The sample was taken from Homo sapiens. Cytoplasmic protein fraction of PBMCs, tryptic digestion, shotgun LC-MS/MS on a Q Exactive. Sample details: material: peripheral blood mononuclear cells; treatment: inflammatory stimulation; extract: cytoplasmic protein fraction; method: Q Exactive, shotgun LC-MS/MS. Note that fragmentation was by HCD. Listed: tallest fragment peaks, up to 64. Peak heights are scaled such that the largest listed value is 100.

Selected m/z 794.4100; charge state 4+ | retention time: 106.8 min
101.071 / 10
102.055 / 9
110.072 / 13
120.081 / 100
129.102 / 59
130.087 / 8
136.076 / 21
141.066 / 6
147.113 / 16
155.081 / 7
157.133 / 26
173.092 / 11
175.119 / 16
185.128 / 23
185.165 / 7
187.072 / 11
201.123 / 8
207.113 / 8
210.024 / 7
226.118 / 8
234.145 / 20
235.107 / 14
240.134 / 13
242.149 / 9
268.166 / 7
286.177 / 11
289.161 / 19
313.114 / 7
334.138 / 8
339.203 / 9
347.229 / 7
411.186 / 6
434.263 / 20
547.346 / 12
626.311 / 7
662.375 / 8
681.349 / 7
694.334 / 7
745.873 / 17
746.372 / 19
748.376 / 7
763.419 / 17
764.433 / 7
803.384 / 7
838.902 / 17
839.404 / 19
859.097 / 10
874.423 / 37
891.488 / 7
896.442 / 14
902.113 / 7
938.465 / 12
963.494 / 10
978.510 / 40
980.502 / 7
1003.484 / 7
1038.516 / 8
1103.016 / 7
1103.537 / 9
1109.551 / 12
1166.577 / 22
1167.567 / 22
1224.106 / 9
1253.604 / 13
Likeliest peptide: LATALQ(deam)KLEEAEKAADESERGMKVIESRA [60%] / LATALQKLEEAEKAADESERGMKVIESRA picked at isotope +1 [30%]
Deamidation and a 13C precursor both add about 1 Da.
Taxon: Homo sapiens
Fragment annotation (top candidate):
101.071 / 10 = none
102.055 / 9 = E immonium
110.072 / 13 = none
120.081 / 100 = none
129.102 / 59 = none
130.087 / 8 = none
136.076 / 21 = none
141.066 / 6 = none
147.113 / 16 = none
155.081 / 7 = none
157.133 / 26 = a(2)
173.092 / 11 = none
175.119 / 16 = none
185.128 / 23 = b(2)
185.165 / 7 = none
187.072 / 11 = none
201.123 / 8 = none
207.113 / 8 = none
210.024 / 7 = none
226.118 / 8 = none
234.145 / 20 = none
235.107 / 14 = none
240.134 / 13 = none
242.149 / 9 = none
268.166 / 7 = y(7)^3
286.177 / 11 = b(3)
289.161 / 19 = none
313.114 / 7 = none
334.138 / 8 = none
339.203 / 9 = b(4)-H2O
347.229 / 7 = none
411.186 / 6 = none
434.263 / 20 = none
547.346 / 12 = none
626.311 / 7 = y(17)^3
662.375 / 8 = none
681.349 / 7 = none
694.334 / 7 = none
745.873 / 17 = none
746.372 / 19 = y(13)^2
748.376 / 7 = y(27)^4
763.419 / 17 = none
764.433 / 7 = none
803.384 / 7 = none
838.902 / 17 = none
839.404 / 19 = y(15)^2
859.097 / 10 = none
874.423 / 37 = none
891.488 / 7 = none
896.442 / 14 = none
902.113 / 7 = none
938.465 / 12 = none
963.494 / 10 = none
978.510 / 40 = none
980.502 / 7 = none
1003.484 / 7 = y(18)^2
1038.516 / 8 = none
1103.016 / 7 = none
1103.537 / 9 = y(20)^2
1109.551 / 12 = none
1166.577 / 22 = none
1167.567 / 22 = none
1224.106 / 9 = none
1253.604 / 13 = none